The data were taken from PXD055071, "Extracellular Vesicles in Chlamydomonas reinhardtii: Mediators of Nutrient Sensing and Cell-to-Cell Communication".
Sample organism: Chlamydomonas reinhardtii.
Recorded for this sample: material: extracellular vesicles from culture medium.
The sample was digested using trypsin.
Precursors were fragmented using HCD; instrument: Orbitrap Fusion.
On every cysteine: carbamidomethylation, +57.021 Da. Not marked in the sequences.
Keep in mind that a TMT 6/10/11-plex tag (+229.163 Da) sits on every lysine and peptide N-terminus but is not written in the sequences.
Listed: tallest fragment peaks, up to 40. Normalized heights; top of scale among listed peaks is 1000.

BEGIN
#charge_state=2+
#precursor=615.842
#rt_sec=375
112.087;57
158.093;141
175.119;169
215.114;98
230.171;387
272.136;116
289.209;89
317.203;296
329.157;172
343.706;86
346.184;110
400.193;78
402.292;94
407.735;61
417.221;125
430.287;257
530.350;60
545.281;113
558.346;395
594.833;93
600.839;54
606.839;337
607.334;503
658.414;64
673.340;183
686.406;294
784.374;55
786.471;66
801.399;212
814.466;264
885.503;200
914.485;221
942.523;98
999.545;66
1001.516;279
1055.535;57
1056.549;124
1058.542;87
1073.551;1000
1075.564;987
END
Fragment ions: [(112.087, "immonium R-17"), (158.093, "y(1)-17"), (175.119, "y(1)"), (215.114, "y(2)-17"), (230.171, "tag ion"), (272.136, "y(3)-17"), (289.209, "a(1)"), (317.203, "b(1)"), (329.157, "y(4)-17"), (346.184, "y(4)"), (400.193, "y(5)-17"), (402.292, "a(2)"), (417.221, "y(5)"), (430.287, "b(2)"), (530.350, "a(3)"), (545.281, "y(6)"), (558.346, "b(3)"), (606.839, "precursor-18^2"), (607.334, "precursor-17^2"), (658.414, "a(4)"), (673.340, "y(7)"), (686.406, "b(4)"), (784.374, "y(8)-17"), (786.471, "a(5)"), (801.399, "y(8)"), (814.466, "b(5)"), (885.503, "b(6)"), (914.485, "y(9)"), (942.523, "b(7)"), (999.545, "b(8)")]
Matches:
#1 SLQQQAGGGR - 0.99
PTMs: only the fixed ones
Bond coverage: 9 of 9
Protein match: ABC transporter domain-containing protein (CHLRE_14g613950v5, A0A2K3CXF3)
Residues: 515-524
Residues whose order the peaks leave open: none